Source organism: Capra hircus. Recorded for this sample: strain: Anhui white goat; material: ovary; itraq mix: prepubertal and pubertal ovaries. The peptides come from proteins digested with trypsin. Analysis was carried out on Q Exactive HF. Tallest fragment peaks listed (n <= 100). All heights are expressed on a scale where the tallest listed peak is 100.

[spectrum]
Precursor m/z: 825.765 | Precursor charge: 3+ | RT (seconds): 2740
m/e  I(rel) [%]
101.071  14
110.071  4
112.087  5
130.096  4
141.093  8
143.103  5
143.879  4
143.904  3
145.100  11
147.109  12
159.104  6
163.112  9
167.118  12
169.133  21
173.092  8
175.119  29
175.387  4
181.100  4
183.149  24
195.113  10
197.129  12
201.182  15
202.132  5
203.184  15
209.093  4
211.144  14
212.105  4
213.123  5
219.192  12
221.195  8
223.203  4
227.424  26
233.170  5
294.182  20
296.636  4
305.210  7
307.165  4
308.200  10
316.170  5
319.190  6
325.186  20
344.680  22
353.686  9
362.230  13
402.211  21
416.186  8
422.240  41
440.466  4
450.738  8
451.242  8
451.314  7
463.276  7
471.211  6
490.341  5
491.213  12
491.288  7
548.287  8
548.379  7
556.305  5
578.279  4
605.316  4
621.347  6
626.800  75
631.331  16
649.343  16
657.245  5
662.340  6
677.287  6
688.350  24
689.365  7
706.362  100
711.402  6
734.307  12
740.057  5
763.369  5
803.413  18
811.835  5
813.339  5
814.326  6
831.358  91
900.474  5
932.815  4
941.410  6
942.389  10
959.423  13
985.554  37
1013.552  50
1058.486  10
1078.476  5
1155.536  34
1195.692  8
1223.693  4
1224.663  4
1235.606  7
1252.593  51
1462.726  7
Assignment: [iTRAQ8plex]-GEGTGPPLPLPPVQPGGEGSGDR [99%]
Mods: an iTRAQ 8-plex tag on the N-terminus; Molecular formula: C100[13C]7H171N30[15N]O36; Calculated monoisotopic mass: 2474.2708 Da; Explained intensity: 69%; Cleavages seen: 17 of 22; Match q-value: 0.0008; Neutral mass: 2474.273 Da; Order not fixed by the main ion series: P9-L10, G17-E18, G19-D22
Matched peaks: {"immonium Q": 101.07, "immonium R-NH3": 112.09, "internal PP-CO": 167.12, "internal PV-CO": 169.13, "y1": 175.12, "internal PL-CO": 183.15, "internal PP": 195.11, "internal PV": 197.13, "y4-NH3(2+)": 209.09, "internal PL": 211.14, "internal PGG": 212.11, "internal PPV": 294.18, "whole tag": 305.21, "internal PVQ": 325.19, "b1": 362.23, "y9(2+)": 416.19, "internal PPVQ": 422.24, "a2": 463.28, "y10-H2O(2+)": 471.21, "y5": 491.21, "b3": 548.29, "y12(2+)": 578.28, "a4": 621.35, "y13(2+)": 626.80, "b4-H2O": 631.33, "b4": 649.34, "y21(3+)": 662.34, "y7": 677.29, "b5-H2O": 688.35, "b5": 706.36, "y8": 734.31, "b6": 803.41, "y9-H2O": 813.34, "y9-NH3": 814.33, "y9": 831.36, "b7": 900.47, "y10-H2O": 941.41, "y10-NH3": 942.39, "y10": 959.42, "b8": 1013.55, "y11": 1058.49, "y12": 1155.54, "a10": 1195.69, "b10": 1223.69, "y13": 1252.59, "y15": 1462.73}